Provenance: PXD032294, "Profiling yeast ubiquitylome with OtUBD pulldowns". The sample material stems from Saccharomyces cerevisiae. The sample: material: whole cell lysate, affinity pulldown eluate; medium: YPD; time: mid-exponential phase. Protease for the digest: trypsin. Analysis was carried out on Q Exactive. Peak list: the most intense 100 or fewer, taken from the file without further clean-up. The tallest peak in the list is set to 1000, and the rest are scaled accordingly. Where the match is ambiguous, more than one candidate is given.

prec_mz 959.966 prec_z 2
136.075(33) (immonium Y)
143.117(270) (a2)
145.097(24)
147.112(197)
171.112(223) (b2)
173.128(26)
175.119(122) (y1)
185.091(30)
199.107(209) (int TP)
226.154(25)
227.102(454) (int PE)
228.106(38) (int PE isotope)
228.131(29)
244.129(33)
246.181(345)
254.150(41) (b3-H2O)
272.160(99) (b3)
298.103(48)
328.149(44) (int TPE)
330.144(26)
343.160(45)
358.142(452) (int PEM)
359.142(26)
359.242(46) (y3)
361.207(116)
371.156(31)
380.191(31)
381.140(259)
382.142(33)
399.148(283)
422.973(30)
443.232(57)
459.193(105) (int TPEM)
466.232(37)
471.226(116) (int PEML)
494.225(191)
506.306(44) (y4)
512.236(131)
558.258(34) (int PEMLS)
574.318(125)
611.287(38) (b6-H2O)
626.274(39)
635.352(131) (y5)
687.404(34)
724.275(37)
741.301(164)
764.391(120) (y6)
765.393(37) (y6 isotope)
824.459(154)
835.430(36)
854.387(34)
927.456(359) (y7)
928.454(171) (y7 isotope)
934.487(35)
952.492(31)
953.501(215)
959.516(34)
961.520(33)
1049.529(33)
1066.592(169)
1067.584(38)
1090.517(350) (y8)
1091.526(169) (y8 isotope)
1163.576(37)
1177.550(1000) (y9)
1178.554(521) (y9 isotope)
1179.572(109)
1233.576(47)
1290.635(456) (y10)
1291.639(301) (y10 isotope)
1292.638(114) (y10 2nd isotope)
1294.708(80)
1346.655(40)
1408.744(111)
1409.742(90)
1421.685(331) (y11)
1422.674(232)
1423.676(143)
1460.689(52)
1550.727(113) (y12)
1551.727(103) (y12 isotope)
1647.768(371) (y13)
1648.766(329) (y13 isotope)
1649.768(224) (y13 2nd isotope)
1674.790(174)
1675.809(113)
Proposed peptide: GITPEMLSYYEEFALR (99%)
Mods: none | Molecular formula: C88H131N19O27S | Calculated mass: 1917.9183 Da | Explained intensity: 63% | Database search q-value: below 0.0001 | From protein: ATPase family gene 2 protein (AFG2, P32794) | Residues: 760-775 | Species: Saccharomyces cerevisiae | Residues the ladder does not order: G1-I2, A14-L15